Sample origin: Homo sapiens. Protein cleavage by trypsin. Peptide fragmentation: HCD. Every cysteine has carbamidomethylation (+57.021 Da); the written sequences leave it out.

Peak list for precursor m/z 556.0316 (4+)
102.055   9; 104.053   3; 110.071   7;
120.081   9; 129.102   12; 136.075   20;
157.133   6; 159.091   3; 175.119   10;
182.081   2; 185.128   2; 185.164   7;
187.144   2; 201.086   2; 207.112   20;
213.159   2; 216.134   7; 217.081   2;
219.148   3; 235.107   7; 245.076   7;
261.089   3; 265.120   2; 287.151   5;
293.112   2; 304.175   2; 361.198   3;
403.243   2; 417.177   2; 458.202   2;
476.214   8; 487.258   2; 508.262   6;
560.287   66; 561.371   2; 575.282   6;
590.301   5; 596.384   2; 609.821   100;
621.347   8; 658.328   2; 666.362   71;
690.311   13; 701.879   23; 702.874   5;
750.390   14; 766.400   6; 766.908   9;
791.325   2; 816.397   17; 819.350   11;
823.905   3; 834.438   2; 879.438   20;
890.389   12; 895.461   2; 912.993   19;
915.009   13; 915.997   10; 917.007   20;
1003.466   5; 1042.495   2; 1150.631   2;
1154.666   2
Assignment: SKMEVDEALVFRPEWTQR - confident
PTMs: none; Chemical formula: C98H153N27O30S; Explained intensity: 66%; From protein: EPM2A-interacting protein 1 (EPM2AIP1, Q7L775); Protein positions: 8-25; Organism: Homo sapiens; Measured neutral mass: 2220.097 Da
Peaks accounted for: [(102.055, "imm E"), (104.053, "imm M"), (120.081, "imm F"), (157.133, "internal AL-28"), (159.091, "imm W"), (175.119, "y1"), (185.128, "internal AL"), (185.164, "internal LV-28"), (201.086, "internal EA"), (213.159, "internal LV"), (216.134, "b2"), (217.081, "internal DE-28"), (245.076, "internal DE"), (261.089, "internal ME"), (304.175, "internal FR"), (403.243, "internal VFR"), (417.177, "internal EWT"), (458.202, "b4-18"), (476.214, "b4"), (560.287, "y8(2+)"), (575.282, "b5"), (590.301, "y4"), (609.821, "y9(2+)"), (666.362, "y10(2+)"), (690.311, "b6"), (701.879, "y11(2+)"), (766.400, "y12(2+)"), (766.908, "y12(2+) isotope"), (816.397, "y6"), (819.350, "b7"), (823.905, "y13(2+)"), (890.389, "b8"), (1003.466, "b9")]